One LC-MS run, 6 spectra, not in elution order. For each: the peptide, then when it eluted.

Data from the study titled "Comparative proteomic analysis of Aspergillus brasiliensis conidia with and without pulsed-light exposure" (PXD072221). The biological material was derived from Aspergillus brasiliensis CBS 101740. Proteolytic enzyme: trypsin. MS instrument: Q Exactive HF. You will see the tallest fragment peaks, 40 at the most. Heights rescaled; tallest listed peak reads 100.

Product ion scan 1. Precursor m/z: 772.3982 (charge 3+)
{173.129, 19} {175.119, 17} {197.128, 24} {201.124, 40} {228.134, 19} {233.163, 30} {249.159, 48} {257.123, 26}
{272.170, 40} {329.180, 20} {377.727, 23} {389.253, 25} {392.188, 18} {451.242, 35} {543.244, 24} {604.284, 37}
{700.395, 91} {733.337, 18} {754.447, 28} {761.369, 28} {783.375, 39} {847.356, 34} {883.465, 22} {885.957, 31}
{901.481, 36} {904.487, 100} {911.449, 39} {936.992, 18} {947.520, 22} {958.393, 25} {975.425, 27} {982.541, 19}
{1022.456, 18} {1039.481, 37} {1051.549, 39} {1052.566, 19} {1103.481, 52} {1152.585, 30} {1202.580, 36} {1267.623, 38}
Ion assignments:
175.119  y1 +R
272.170  y2 +P
604.284  y5 +AM[Oxidation]N
733.337  y6 +E
847.356  y7 +N
975.425  y8 +Q
1103.481  y9 +Q
1202.580  y10 +V
257.123  b3 +QGA
754.447  b8
901.481  b9 +M[Oxidation]
783.375  y7-CH4SO
958.393  y8-NH3
1039.481  y9-CH4SO
543.244  y9-H2O²⁺
883.465  b9-H2O
982.541  b10-H2O
Peptide: QGALISLAM[Oxidation]VLVQQNEAM[Oxidation]NPR
Estimated confidence: 99%
Alternatives: none found
Looks chimeric with: LYDTFGFPVDLTR/2 at m/z 772.39, with y6 700.395, y8 904.487, y9 1051.549, y11 1267.623
RT (min): 81.7

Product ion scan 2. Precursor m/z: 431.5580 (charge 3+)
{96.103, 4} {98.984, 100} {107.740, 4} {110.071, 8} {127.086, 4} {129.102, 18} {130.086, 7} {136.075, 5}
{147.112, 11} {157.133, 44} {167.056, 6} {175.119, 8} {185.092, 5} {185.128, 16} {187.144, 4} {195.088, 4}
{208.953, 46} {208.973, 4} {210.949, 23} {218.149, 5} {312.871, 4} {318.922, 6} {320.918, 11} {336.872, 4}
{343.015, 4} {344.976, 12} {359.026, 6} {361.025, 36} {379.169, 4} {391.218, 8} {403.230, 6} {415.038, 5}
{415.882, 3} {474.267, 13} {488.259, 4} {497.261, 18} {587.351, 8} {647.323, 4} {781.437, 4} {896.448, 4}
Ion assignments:
147.112  y1 +K
218.149  y2 +A
403.230  y4 +AN
474.267  y5 +A
587.351  y6 +I
781.437  y8 +GH
391.218  y8²⁺
896.448  y9 +D
497.261  y10²⁺ +P
185.128  b2 +AL
129.102  y1-H2O
130.086  y1-NH3
488.259  y10-H2O²⁺
157.133  a2
110.071  imm. H
Peptide: ALDPDGHIAANAK
Estimated confidence: 99%
Alternatives: none found
RT (min): 16.8

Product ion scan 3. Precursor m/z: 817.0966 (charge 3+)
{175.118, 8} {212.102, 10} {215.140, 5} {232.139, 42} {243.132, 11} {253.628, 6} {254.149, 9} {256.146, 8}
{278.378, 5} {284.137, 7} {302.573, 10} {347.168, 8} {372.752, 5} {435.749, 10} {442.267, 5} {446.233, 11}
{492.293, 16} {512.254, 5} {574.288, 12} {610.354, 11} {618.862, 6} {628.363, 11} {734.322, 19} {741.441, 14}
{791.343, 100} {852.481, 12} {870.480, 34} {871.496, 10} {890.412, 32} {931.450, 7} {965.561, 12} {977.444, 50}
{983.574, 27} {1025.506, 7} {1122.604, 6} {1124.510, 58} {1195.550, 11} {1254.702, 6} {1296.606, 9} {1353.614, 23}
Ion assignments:
175.118  y1 +R
232.139  y2 +G
347.168  y3 +D
446.233  y4 +V
574.288  y5 +Q
734.322  y6 +C[Carbamidomethyl]
791.343  y7 +G
890.412  y8 +V
977.444  y9 +S
1124.510  y10 +F
1195.550  y11 +A
1296.606  y12 +T
1353.614  y13 +G
243.132  b2 +EL
628.363  b6
741.441  b7 +L
435.749  b8²⁺ +E
983.574  b9 +I
492.293  b9²⁺
256.146  b5-H2O²⁺
610.354  b6-H2O
852.481  b8-H2O
965.561  b9-H2O
618.862  b12-H2O²⁺
215.140  a2
Peptide: ELKGTVLEILGTAFSVGC[Carbamidomethyl]QVDGR
Estimated confidence: 99%
Alternatives: none found
RT (min): 85.2

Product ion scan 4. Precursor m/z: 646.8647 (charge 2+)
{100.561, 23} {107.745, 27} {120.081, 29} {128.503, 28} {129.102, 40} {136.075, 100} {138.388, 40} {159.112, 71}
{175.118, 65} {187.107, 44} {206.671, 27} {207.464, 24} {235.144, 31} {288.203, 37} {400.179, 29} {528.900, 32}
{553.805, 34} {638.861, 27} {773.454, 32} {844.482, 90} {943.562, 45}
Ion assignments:
175.118  y1 +R
288.203  y2 +I
773.454  y6
844.482  y7 +A
943.562  y8 +V
553.805  y9²⁺ +Y
187.107  b2 +SV
159.112  a2
136.075  imm. Y
Peptide: SVYVAKLDEIR
Estimated confidence: 99%
Alternatives: none found
RT (min): 36.9

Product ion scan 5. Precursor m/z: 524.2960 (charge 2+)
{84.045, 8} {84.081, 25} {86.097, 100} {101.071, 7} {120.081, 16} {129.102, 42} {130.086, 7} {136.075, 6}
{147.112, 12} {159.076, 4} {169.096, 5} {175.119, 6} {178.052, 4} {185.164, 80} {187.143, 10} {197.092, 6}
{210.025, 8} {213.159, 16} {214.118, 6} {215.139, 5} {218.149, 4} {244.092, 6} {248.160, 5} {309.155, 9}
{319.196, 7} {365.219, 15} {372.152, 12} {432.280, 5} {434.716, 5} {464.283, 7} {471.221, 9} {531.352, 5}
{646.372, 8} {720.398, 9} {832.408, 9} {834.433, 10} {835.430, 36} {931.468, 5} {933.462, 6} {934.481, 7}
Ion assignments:
147.112  y1 +K
218.149  y2 +A
365.219  y3 +F
464.283  y4 +V
720.398  y7 +GAQ
835.430  y8 +D
934.481  y9 +V
213.159  b2 +LV
129.102  y1-H2O
130.086  y1-NH3
185.164  a2
244.092  int(DGA)
372.152  int(DGAQ)
84.045  imm. Q-NH3
84.081  imm. K-NH3
86.097  imm. L/I
101.071  imm. Q
120.081  imm. F
Peptide: LVDGAQVFAK
Estimated confidence: 99%
Alternatives: none found
RT (min): 38.2

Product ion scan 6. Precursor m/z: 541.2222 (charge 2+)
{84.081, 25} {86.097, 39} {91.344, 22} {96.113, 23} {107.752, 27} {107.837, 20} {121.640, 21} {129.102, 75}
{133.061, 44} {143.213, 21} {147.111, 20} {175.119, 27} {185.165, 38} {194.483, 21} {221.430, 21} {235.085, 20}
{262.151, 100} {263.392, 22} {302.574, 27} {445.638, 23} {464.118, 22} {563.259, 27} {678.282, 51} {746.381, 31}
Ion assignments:
175.119  y1 +R
262.151  y2 +S
563.259  y4 +WD
678.282  y5 +D
84.081  imm. K-NH3
Peptide: DC[Carbamidomethyl]KDWDSR
Estimated confidence: 98%
Alternatives: none found
RT (min): 10.3